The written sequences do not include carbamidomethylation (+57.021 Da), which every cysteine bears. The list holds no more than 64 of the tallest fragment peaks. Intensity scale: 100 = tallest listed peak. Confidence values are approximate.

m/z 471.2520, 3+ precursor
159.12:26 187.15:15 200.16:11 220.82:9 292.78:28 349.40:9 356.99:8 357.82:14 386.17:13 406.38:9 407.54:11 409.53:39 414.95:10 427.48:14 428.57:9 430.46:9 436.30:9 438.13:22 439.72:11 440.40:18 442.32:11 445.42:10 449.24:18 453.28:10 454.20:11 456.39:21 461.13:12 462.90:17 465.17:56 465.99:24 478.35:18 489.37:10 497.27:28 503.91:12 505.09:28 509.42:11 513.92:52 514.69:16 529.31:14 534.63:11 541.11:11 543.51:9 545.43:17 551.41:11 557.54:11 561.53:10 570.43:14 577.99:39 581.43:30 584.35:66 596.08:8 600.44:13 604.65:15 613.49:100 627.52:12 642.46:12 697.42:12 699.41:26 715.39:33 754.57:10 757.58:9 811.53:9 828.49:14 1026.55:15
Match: SVAKAGSGGLSGHQR, 0.99
PTMs: none
Elemental formula: C57H98N22O20
Intensity explained: 45%
Stretches of unproven order: S1-V2, A5-S7, G12-R15
Annotated peaks: 159.12: a2+; 187.15: b2+; 349.40: y6++ or b9-H2O++; 409.53: y13+++; 414.95: b10++; 465.17: parent-H2O+++; 497.27: y4+; 513.92: y11++; 577.99: y12++; 584.35: y5+; 613.49: y13++; 697.42: y6+; 715.39: b9+; 754.57: y7+; 811.53: y8+; 828.49: b10+; 1026.55: y11+

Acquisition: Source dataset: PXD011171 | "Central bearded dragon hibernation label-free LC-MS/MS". The origin of the sample is Pogona vitticeps. Enzyme used for proteolysis: trypsin. The data come from Orbitrap Fusion Lumos. Fragment tolerance: 0.5 m/z.